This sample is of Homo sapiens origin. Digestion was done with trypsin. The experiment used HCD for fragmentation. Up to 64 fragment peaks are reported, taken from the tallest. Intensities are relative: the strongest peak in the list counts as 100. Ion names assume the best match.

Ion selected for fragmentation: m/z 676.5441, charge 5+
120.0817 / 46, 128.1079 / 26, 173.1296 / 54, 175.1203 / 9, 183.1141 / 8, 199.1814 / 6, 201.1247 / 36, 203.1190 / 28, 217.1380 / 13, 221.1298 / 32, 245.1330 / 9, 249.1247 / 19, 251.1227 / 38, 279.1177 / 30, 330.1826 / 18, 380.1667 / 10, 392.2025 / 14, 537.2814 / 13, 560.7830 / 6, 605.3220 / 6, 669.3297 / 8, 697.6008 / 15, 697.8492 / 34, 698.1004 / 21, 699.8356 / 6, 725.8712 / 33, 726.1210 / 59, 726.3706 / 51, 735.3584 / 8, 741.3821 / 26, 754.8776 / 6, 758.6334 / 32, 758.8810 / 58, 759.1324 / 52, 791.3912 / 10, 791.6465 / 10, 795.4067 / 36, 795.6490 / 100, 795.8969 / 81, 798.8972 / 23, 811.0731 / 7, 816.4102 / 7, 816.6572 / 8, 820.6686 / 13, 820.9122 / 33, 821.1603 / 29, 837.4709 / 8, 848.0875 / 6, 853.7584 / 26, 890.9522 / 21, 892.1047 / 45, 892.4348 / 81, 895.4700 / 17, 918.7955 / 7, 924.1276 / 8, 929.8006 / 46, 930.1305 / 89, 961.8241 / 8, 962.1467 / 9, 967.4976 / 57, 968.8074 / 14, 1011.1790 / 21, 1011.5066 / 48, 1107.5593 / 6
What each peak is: 120.0817 [immonium F], 173.1296 [a2], 175.1203 [y1], 183.1141 [b2-H2O], 201.1247 [b2], 330.1826 [b3-H2O], 380.1667 [int TFM], 392.2025 [int FML], 537.2814 [y4], 741.3821 [y13++], 791.3912 [b13-NH3++], 798.8972 [y14++], 811.0731 [y21+++], 853.7584 [y22+++], 890.9522 [y16++], 892.1047 [y23+++], 892.4348 [y23+++ isotope], 895.4700 [y8], 929.8006 [y24+++], 930.1305 [y24+++ isotope], 967.4976 [y25+++], 1011.1790 [y26+++], 1011.5066 [y26+++ isotope], 1107.5593 [y10]
ID: VTFMLLDQNNREHAIDAFRPDLSSASFQR
Certainty: 99%
Also possible: -
Chemical formula: C147H228N44O46S
Theoretical neutral mass: 3377.6575 Da
Error: +7.9 ppm
Intensity explained: 43%
Protein: TNF receptor-associated factor 1 (TRAF1, Q13077)
Taxon: Homo sapiens
Residues whose order the peaks leave open: V1-T2, N9-H13, A14-I15, A17-R19, P20-D21, L22-A25, S26-Q28